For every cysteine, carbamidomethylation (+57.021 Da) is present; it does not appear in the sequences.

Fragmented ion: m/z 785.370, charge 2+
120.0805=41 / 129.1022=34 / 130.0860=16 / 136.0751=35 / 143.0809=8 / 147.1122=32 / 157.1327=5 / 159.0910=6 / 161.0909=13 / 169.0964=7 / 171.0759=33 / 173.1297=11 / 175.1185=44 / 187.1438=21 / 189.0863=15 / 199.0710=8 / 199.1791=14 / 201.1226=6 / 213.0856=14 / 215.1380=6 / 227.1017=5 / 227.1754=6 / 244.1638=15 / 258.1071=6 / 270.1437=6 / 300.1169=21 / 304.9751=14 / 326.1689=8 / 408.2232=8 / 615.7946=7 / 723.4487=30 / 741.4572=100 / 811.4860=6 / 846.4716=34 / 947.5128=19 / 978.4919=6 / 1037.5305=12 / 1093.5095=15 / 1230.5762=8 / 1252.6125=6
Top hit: STESSMTPDLLNFK (90%)
Molecular formula: C67H108N16O25S | Share of listed intensity explained: 40% | Backbone bonds with an ion: 6 of 13 | Observed mass: 1568.725 Da
Peak annotations: 147.1122 y1, 408.2232 y3, 846.4716 y7, 947.5128 y8, 1252.6125 y11, 189.0863 b2, 129.1022 y1-H2O, 130.0860 y1-NH3, 171.0759 b2-H2O, 300.1169 b3-H2O, 161.0909 a2, 326.1689 int. PDL, 120.0805 immonium F

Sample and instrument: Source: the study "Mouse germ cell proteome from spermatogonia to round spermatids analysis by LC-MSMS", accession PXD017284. The sample was taken from Mus musculus. Sample conditions: material: male germ cells; fraction: fraction 2. The protease used was trypsin. Acquisition: HCD on Q Exactive HF.